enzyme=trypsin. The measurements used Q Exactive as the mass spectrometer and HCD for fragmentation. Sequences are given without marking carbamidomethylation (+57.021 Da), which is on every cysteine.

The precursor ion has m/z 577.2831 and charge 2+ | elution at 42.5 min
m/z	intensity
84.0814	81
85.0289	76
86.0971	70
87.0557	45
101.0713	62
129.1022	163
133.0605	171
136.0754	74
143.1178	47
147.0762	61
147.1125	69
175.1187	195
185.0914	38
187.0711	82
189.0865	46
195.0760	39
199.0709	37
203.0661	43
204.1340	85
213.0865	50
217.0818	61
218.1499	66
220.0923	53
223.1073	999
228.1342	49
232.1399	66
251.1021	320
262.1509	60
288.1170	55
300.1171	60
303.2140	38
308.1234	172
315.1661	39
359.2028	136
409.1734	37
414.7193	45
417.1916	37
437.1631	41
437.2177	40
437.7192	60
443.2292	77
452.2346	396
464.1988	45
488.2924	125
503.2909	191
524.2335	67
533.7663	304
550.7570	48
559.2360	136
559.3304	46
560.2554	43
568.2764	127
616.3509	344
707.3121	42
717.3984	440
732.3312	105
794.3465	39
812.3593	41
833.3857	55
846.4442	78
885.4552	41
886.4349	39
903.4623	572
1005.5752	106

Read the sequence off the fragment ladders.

Since the precursor at m/z 577.2831 has charge 2+, its neutral mass is 1152.552 Da.

The y ladder begins at 19.018 (water plus a proton) and is read from the C-terminus:
y1 175.1187: +156.1009 = R
y2 303.2140: +128.0953 = K
y4 488.2924: +185.0784 = a gap that may be A + N, or G + Q (this step gives no order)
y5 559.3304: +71.0380 = A
y6 616.3509: +57.0205 = G
y7 717.3984: +101.0475 = T
y8 846.4442: +129.0458 = E
y9 903.4623: +57.0181 = G
MH+ exceeds the last y ion by 250.10, corresponding to a gap that may be S + Y (this step gives no order)

From the N-terminus, the b series, with one proton (1.007) as its origin:
b2 251.1021: +250.0948 = a gap that may be S + Y (this step gives no order)
b3 308.1234: +57.0213 = G
b4 437.1631: +129.0397 = E

Combined: <gap 250.0948>GETGA<gap 185.0784>KR. These steps give only the mass of each gap.

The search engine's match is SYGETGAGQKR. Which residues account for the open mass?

SY accounts for the 250.0948 gap (calc. 250.095).
GQ accounts for the 185.0784 gap (calc. 185.080).
Peptide mass: 1152.552 Da (calculated).

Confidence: 99%
Assigned peaks: 84.0814 is imm K-NH3, 101.0713 is imm Q, 136.0754 is imm Y, 175.1187 is y1, 187.0711 is GE internal, 223.1073 is a2, 251.1021 is b2, 288.1170 is GET internal, 303.2140 is y2, 308.1234 is b3, 359.2028 is y7++, 409.1734 is a4, 414.7193 is y8-H2O++, 437.1631 is b4, 443.2292 is y9-H2O++, 452.2346 is y9++, 488.2924 is y4, 533.7663 is y10++, 559.3304 is y5, 568.2764 is parent-H2O++, 616.3509 is y6, 717.3984 is y7, 846.4442 is y8, 885.4552 is y9-H2O, 886.4349 is y9-NH3, 903.4623 is y9